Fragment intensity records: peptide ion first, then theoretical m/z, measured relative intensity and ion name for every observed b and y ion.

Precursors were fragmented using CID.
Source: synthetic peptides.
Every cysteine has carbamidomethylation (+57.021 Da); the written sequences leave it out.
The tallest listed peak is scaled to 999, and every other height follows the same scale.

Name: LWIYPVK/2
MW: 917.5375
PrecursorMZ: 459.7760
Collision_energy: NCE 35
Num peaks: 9
300.171 509 b2
343.234 40 y3
403.234 30 y6++
413.255 50 b3
506.297 150 y4
576.318 10 b4
619.381 999 y5
772.439 20 b6
805.461 70 y6

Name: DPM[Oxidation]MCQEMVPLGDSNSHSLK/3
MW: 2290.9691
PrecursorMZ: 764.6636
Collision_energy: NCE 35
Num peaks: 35
260.197 10 y2
286.164 10 y5++
343.185 20 y6++
347.229 30 y3
360.122 60 b3
386.701 30 y7++
444.215 20 y8++
472.725 70 y9++
484.288 20 y4
491.163 50 b4
529.267 40 y10++
571.320 40 y5
577.794 999 y11++
627.328 140 y12++
651.194 90 b5
685.363 60 y6
692.848 120 y13++
757.369 40 y14++
772.395 70 y7
779.252 50 b6
821.399 130 y15++
887.422 90 y8
901.414 509 y16++
908.295 250 b7
944.443 340 y9
966.934 480 y17++
973.381 40 b17++
1016.897 40 b18++
1039.335 300 b8
1040.452 320 y18++
1057.527 90 y10
1073.439 60 b19++
1138.404 519 b9
1154.580 739 y11
1253.648 30 y12

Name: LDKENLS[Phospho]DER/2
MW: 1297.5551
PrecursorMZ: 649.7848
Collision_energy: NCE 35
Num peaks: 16
304.162 999 y2
357.213 60 b3
419.188 80 y3
486.256 549 b4
535.729 470 y8++
586.187 190 y4
593.243 180 y9++
600.299 300 b5
699.271 50 y5
713.383 130 b6
813.314 90 y6
880.381 70 b7
942.356 50 y7
995.408 370 b8
1070.451 10 y8
1124.451 30 b9